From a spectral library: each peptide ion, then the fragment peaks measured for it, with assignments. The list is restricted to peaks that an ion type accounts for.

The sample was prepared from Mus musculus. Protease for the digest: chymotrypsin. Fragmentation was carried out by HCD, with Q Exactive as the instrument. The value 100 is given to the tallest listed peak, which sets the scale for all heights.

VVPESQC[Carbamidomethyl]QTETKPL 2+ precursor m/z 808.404
171.1491 28 a2+
199.1076 11 int PE-CO
199.1439 10 b2+
212.1396 2 int TK-H2O
227.1025 20 int PE
229.1544 100 y2+
230.1503 13 int TK
289.0955 3 int QC[Carbamidomethyl]
314.1343 7 int PES
357.2491 9 y3+
442.1895 6 int PESQ
458.2966 7 y4+
460.2375 2 int TETK
519.1848 2 int C[Carbamidomethyl]QTE
587.3425 3 y5+
602.2220 6 int PESQC[Carbamidomethyl]
688.3885 6 y6+
700.3296 10 y12-H2O++
709.3345 78 y12++
730.2810 10 int PESQC[Carbamidomethyl]Q
816.4446 4 y7+
976.4771 8 y8+
1087.5072 2 y9-NH3+
1104.5333 3 y9+
1191.5665 23 y10+
1320.6119 7 y11+
1399.6437 2 y12-H2O+
1417.6637 34 y12+
Probability: 99%

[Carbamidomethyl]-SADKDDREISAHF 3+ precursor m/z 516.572
166.0855 47 y1+
188.1017 59 a2+
216.0970 21 b2+
303.1446 69 y2+
331.1217 14 b3+
487.7380 85 y8++
556.2311 13 b5-H2O+
574.2434 61 b5+
578.7578 19 b10-H2O++
587.7767 21 b10++
600.7791 25 y10-NH3++
609.2937 53 y10++
623.2903 51 b11++
666.8118 100 y11++
702.3297 30 y12++
Probability: 85%

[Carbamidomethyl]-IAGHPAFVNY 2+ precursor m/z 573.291
136.0756 100 immonium Y
143.1179 76 a1+
169.0963 5 int PA
182.0811 42 y1+
214.1180 4 int VN
214.1544 27 a2+
242.1491 10 b2+
279.0969 26 y2-NH3+
296.1241 24 y2+
299.1708 4 b3+
302.6635 23 b6++
316.1646 12 int PAF
361.1845 4 int FVN
376.1970 28 b7++
408.2344 31 a4+
436.2299 75 b4+
529.2749 10 int PAFVN
533.2852 4 b5+
576.3254 4 a6+
604.3199 33 b6+
710.3538 11 y6+
723.3883 24 a7+
751.3887 66 b7+
822.4605 13 a8+
850.4565 38 b8+
964.4921 17 b9+
975.4676 3 y9+
Probability: 85%

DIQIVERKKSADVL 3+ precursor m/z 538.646
132.1019 18 y1+
201.1233 100 a2+
214.1550 7 int IQ-CO
229.1182 16 b2+
231.1698 4 y2+
242.1498 4 int IQ
357.1765 16 b3+
470.2608 6 b4+
514.2992 7 y9-H2O++
563.8321 19 y10-H2O++
569.3234 9 b5+
572.8377 14 y10++
629.3787 25 y11++
634.8711 3 b11++
683.3800 3 b12-H2O++
684.4046 22 y12-H2O++
684.8987 38 y12-NH3++
692.3815 14 b12++
693.4092 63 y12++
732.9113 3 b13-H2O++
733.4096 3 b13-NH3++
741.9172 28 b13++
982.5712 3 b8+
1027.5936 6 y9-H2O+
1126.6561 11 y10-H2O+
1144.6726 4 y10+
Probability: 99%